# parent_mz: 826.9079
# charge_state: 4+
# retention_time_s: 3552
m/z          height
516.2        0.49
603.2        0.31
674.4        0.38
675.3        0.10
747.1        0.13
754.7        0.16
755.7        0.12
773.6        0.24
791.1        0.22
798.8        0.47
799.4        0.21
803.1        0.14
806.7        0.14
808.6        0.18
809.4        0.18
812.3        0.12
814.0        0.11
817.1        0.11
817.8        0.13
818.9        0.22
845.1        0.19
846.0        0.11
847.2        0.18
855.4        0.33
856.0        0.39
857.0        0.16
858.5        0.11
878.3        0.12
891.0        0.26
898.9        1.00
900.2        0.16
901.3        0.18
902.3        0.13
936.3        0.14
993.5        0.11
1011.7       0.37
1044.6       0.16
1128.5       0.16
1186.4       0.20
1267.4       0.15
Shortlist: {"AITSAQGEHQINQM[Oxidation]ALSPSGSMLYVASGNAVR": "low, 45%", "AITSAQGEHQINQMALSPSGSM[Oxidation]LYVASGNAVR": "low, 45%"}
The site of the modification is ambiguous.
From protein: Kinesin-like protein KIF21B (Kif21b, Q9QXL1)
Position in protein: 1407-1438
Measured neutral mass: 3303.602 Da
Peak assignments for the leading candidate: 516.2 y5, 603.2 y6, 674.4 y7, 936.3 y9, 1267.4 y12, 898.9 b17++, 1128.5 b22++, 878.3 b9-NH3, 798.8 y16++ or b15++, 855.4 b16++ or y17++, 675.3 y7 M+1

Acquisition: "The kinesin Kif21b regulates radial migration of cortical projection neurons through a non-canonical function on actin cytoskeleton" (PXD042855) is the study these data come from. Taxonomy: Mus musculus. Proteolytic enzyme: trypsin. Mass spectrometer Orbitrap Exploris 480, fragmentation CID. Fragment m/z values are accurate only to about 0.5.